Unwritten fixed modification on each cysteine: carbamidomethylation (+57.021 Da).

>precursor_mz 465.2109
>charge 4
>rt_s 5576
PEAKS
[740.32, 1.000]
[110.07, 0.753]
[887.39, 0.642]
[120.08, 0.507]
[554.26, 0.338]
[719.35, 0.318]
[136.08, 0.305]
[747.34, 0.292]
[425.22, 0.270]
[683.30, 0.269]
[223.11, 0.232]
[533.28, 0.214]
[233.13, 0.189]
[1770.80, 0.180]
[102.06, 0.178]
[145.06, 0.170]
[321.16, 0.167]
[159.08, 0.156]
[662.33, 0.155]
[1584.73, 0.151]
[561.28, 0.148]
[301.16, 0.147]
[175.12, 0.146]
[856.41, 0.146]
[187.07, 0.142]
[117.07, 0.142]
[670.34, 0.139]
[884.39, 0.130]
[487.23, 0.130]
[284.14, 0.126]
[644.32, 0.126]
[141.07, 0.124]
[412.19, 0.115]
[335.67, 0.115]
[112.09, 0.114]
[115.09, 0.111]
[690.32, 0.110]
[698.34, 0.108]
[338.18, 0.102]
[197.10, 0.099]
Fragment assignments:
- y1, 175.12
- y2, 338.18
- y3, 425.22
- y4, 554.26
- y5, 683.30
- y6, 740.32
- y7, 887.39
- y13, 1584.73
- y15, 1770.80
- b2, 145.06
- y2-NH3, 321.16
- a2, 117.07
- int GE-CO, 159.08
- int GE, 187.07
- int SGR, 301.16
- imm E, 102.06
- imm H, 110.07
- imm R-NH3, 112.09
- imm F, 120.08
- imm Y, 136.08
Best match: SGESGRPYHFGEESYR
Confidence: 0.99
Other candidates: none
Modified residues: none
Formula: C80H112N24O28
Matched intensity: 65%
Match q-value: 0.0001
Order taken from the database: S4-H9

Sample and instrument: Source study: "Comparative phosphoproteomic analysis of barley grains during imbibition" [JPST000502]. Sample conditions: organism: Hordeum vulgare; strain: Golden Promise; material: embryo; extract: phosphopeptide enrichment (HAMMOC, titania). Cleaved with trypsin. Which instrument? TripleTOF 5600.